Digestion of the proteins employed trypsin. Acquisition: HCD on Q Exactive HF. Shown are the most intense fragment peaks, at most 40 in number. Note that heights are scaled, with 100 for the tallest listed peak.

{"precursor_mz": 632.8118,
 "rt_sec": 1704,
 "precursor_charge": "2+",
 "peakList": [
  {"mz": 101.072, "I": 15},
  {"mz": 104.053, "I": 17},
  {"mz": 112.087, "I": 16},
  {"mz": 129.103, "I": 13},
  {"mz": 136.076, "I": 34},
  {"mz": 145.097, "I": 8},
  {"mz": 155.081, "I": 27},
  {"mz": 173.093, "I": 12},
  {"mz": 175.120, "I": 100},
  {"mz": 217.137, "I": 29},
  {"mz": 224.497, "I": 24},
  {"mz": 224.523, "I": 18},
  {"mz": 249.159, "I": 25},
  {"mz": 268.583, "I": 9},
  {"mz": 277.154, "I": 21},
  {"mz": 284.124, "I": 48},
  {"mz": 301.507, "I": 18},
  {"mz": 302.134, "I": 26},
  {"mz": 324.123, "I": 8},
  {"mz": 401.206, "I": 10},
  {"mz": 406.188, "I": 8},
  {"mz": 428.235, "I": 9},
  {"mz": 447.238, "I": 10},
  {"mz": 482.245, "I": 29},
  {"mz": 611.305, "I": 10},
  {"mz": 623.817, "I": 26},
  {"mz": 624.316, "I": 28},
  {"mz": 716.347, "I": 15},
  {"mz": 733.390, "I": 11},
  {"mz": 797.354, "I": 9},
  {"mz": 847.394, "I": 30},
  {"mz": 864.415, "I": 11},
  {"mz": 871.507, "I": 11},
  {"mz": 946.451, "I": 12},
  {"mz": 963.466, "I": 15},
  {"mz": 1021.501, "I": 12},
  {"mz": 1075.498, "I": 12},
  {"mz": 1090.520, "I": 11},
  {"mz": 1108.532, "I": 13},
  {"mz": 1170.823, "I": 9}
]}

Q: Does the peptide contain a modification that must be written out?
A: No, there is none to report.

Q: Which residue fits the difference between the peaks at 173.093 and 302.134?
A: The step is 129.041; glutamate (E) has residue mass 129.043 and matches it.

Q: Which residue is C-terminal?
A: Arginine, R.

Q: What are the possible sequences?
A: ATEVMAEAMRR
Conf.: almost certain, 99%

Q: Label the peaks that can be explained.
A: y(1) 175.12; y(6) 733.39; y(7) 864.42; y(8)^2 482.25; b(2) 173.09; b(3) 302.13; b(4) 401.21; b(10) 1090.52; y(6)-NH3 716.35; y(7)-NH3 847.39; y(8)-NH3 946.45; y(9)-NH3 1075.50; b(2)-H2O 155.08; b(3)-H2O 284.12; a(2) 145.10; precursor-H2O^2 623.82; immonium M 104.05; immonium R-NH3 112.09; precursor-H2O^2 13C 624.32

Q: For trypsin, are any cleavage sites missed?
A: Yes, 1: after R10.

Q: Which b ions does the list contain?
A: b2, b3, b4 and b10.

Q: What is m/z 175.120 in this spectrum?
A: m/z 175.120: y(1), the last residue (R), charge 1+.

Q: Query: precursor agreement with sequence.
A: The deviation from the calculated m/z of 632.8105 is +2.1 ppm.